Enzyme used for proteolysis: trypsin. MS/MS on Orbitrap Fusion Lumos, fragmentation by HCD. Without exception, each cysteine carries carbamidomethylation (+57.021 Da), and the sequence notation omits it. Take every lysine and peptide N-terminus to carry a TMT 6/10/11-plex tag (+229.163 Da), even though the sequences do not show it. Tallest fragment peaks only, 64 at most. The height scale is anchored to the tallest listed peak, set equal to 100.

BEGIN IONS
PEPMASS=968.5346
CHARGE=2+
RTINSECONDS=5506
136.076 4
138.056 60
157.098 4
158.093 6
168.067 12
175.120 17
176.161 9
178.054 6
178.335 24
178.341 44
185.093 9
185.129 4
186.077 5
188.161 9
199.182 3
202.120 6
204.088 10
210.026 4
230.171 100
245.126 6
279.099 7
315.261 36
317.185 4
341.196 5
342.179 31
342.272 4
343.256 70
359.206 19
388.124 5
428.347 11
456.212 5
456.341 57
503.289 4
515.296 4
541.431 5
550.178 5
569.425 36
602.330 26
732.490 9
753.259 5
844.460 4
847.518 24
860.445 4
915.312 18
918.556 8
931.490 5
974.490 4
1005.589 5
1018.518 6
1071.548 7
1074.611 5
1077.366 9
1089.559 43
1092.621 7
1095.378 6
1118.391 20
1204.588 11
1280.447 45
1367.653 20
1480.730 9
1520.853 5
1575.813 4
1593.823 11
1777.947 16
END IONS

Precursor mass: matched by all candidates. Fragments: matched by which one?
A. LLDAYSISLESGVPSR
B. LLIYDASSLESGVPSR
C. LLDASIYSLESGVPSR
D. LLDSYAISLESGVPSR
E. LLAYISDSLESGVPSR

Result: B, LLIYDASSLESGVPSR.

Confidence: 99%
Fragment matches:
ion	m/z
immonium Y	136.076
int. GV	157.098
y1-17	158.093
y1	175.120
int. PS	185.093
intact tag	230.171
y2-17	245.126
int. YD	279.099
a1	315.261
y3-18	341.196
y3-17	342.179
b1	343.256
y3	359.206
a2	428.347
b2	456.341
y5	515.296
a3	541.431
b3	569.425
y6	602.330
b4	732.490
y8	844.460
b5	847.518
b6	918.556
y9	931.490
b7	1005.589
y10	1018.518
y11-18	1071.548
b8-18	1074.611
y11	1089.559
b8	1092.621
y12	1204.588
y13	1367.653
y14	1480.730
y15-18	1575.813
y15	1593.823